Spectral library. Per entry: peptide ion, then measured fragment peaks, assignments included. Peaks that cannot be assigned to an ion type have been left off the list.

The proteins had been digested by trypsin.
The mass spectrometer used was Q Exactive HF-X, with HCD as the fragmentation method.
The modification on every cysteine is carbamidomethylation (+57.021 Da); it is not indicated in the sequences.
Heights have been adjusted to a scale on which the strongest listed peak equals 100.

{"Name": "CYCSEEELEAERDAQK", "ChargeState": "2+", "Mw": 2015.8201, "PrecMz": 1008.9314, "peaks": [[129.104,12,"y1-H2O"],[133.045,25,"a1"],[147.115,21,"y1"],[258.148,13,"y2-NH3"],[275.175,15,"y2"],[296.110,77,"a2"],[324.105,51,"b2"],[346.212,38,"y3"],[461.245,10,"y4"],[484.138,60,"b3"],[617.344,30,"y5"],[682.204,11,"b5-H2O"],[700.217,11,"b5"],[746.390,18,"y6"],[817.427,49,"y7"],[829.258,9,"b6"],[847.381,45,"y14^2"],[928.918,12,"y15^2"],[946.473,41,"y8"],[958.301,13,"b7"],[999.924,47,"p-H2O^2"],[1000.420,100,"p-NH3^2"],[1059.559,39,"y9"],[1071.399,8,"b8"],[1188.597,31,"y10"],[1317.646,35,"y11"],[1446.687,15,"y12"],[1533.717,32,"y13"],[1671.649,16,"b13"],[1693.750,19,"y14"],[1742.685,11,"b14"]]}
Chance of being right: 0.99

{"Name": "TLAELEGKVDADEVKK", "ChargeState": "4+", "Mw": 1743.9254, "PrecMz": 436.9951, "peaks": [[102.057,14,"imm(E)"],[129.104,50,"y1-H2O"],[130.088,10,"y1-NH3"],[147.115,19,"y1"],[187.147,100,"a2"],[197.131,8,"b2-H2O"],[215.142,26,"b2"],[275.211,8,"y2"],[544.808,15,"y10^2"],[600.325,11,"y11-H2O^2"],[609.331,13,"y11^2"],[665.873,25,"y12^2"],[804.422,8,"y7"],[903.489,11,"y8"]]}
Chance of being right: 0.99

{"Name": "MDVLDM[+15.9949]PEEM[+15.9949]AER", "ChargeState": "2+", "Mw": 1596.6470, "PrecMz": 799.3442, "peaks": [[175.121,18,"y1"],[247.078,72,"b2"],[328.192,14,"int DVL"],[346.147,88,"b3"],[376.158,11,"int LDM[+15.9949]"],[512.713,11,"y8^2"],[574.262,12,"b5"],[767.343,20,"p-CH4SO^2"],[813.384,36,"y7-CH4SO"],[877.383,100,"y7"],[960.421,16,"y8-CH4SO"],[1024.420,22,"y8"],[1075.449,33,"y9-CH4SO"],[1139.449,37,"y9"],[1188.536,14,"y10-CH4SO"],[1252.535,14,"y10"]]}
Chance of being right: 0.99

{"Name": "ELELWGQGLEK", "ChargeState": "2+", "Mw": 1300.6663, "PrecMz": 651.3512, "peaks": [[102.057,32,"a1"],[129.104,32,"y1-H2O"],[130.088,18,"y1-NH3"],[147.115,45,"y1"],[159.094,25,"imm(W)"],[215.142,86,"a2"],[225.126,40,"b2-H2O"],[243.137,48,"b2"],[354.171,42,"b3-H2O"],[372.183,33,"b3"],[446.268,22,"y4"],[631.349,100,"y6"],[817.431,88,"y7"],[930.517,36,"y8"],[1059.560,26,"y9"]]}
Chance of being right: 0.99